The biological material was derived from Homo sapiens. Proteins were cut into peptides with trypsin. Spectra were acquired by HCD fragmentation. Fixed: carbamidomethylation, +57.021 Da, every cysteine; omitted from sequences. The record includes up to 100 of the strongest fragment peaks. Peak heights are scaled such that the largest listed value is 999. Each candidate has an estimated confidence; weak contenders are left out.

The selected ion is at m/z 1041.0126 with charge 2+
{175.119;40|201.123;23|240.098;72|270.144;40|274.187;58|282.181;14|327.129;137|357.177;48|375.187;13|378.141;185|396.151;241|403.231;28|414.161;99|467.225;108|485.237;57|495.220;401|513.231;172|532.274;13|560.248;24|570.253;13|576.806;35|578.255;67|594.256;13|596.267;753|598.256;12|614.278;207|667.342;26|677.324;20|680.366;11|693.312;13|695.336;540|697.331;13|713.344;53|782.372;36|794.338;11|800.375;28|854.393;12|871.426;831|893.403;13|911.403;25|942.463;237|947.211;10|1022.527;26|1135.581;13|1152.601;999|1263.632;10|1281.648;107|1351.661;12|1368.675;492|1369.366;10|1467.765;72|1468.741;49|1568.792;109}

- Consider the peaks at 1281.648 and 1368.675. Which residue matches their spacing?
  The gap equals 87.027 and corresponds to serine (S), which has a residue mass of 87.032.

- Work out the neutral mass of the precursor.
  Evaluating 2 × (m/z − 1.00728) gives 2080.011 Da.

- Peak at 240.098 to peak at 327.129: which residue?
  The spacing comes out at 87.031. That corresponds to serine (S), residue mass 87.032.

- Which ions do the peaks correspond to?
  y1 +R 175.119
y2 +V 274.187
y3 +E 403.231
y4 +E 532.274
y7 +PNQ 871.426
y8 +A 942.463
y10 +PL 1152.601
y10++ 576.806
y11 +E 1281.648
y12 +S 1368.675
y14 +TV 1568.792
b2 +(pyro)-QQ 240.098
b3 +S 327.129
b4 +S 414.161
b5 +V 513.231
b6 +T 614.278
b7 +V 713.344
b8 +S 800.375
y7-NH3 854.393
y10-NH3 1135.581
y11-H2O 1263.632
b4-H2O 396.151
b5-H2O 495.220
b6-H2O 596.267
b7-H2O 695.336
b8-H2O 782.372
b9-H2O 911.403
a5 485.237
internal VT 201.123
internal PLA 282.181
internal SSVT 375.187

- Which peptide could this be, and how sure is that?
  (pyro)-QQSSVTVSEPLAPNQEEVR (0.99)